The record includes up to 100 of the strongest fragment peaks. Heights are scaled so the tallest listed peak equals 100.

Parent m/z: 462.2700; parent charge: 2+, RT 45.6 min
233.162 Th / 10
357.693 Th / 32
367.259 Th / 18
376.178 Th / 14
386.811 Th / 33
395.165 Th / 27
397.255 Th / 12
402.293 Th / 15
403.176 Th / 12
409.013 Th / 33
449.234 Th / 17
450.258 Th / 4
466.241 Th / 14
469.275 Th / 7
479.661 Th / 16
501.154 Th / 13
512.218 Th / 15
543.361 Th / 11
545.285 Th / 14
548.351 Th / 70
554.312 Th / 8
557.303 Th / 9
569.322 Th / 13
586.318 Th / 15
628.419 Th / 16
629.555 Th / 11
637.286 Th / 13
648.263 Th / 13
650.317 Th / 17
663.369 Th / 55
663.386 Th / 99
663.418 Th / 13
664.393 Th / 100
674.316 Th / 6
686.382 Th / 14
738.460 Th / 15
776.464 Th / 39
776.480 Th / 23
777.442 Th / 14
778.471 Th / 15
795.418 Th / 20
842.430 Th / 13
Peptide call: FLDFLLR, probability 90%
Formula: C46H70N10O10; Monoisotopic mass: 922.5276 Da; Error: -2.4 ppm; Explained intensity: 23%; Cleavages seen: 3 of 6; Protein: Nucleotidyltransferase-like domain-containing protein (CCNA_00992, A0A0H3C579); Location: 233-239; Taxon: Caulobacter vibrioides; Observed mass: 922.525 Da; Stretches of unproven order: F4-R7
Fragment matches:
- y4, 548.351
- y5, 663.386
- y6, 776.464
- a2, 233.162

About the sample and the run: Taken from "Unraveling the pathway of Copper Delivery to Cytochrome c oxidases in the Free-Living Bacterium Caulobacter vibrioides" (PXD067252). The specimen is from Caulobacter vibrioides NA1000. The sample: strain: NA1000; material: whole cells. enzyme=trypsin. Instrument | timsTOF Pro.